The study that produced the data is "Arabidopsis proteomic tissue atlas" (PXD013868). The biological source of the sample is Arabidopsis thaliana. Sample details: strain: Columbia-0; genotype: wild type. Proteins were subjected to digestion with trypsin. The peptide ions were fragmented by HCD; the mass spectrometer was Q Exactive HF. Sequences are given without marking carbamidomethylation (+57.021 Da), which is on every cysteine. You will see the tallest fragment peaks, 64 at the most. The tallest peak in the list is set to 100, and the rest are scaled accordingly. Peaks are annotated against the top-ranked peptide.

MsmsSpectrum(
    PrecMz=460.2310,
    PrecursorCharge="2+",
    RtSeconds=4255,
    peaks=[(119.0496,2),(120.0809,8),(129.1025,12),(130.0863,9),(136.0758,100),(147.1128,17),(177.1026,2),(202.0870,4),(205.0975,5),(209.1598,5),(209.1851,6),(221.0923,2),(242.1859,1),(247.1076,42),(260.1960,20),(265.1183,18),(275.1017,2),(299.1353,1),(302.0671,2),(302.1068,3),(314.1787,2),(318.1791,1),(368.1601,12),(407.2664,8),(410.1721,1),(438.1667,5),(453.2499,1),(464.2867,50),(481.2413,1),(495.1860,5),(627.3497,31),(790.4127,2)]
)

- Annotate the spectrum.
  Imm-Y at 136.0758, y4 at 464.2867, y5 at 627.3497, y2 at 260.1960, a2 at 265.1183, y1 at 147.1128, internal-YGF at 368.1601, y1-H2O at 129.1025, y1-NH3 at 130.0863, Imm-F at 120.0809, y3 at 407.2664, b4-H2O at 495.1860, internal-GF at 205.0975, b3-H2O at 438.1667, b2-H2O at 275.1017, internal-YG at 221.0923, y5(2+) at 314.1787, y6 at 790.4127, internal-GF-CO at 177.1026, y2-H2O at 242.1859, internal-GFL at 318.1791, internal-YGFL at 481.2413

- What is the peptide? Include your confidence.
  EYYGFLK (confident, 99%)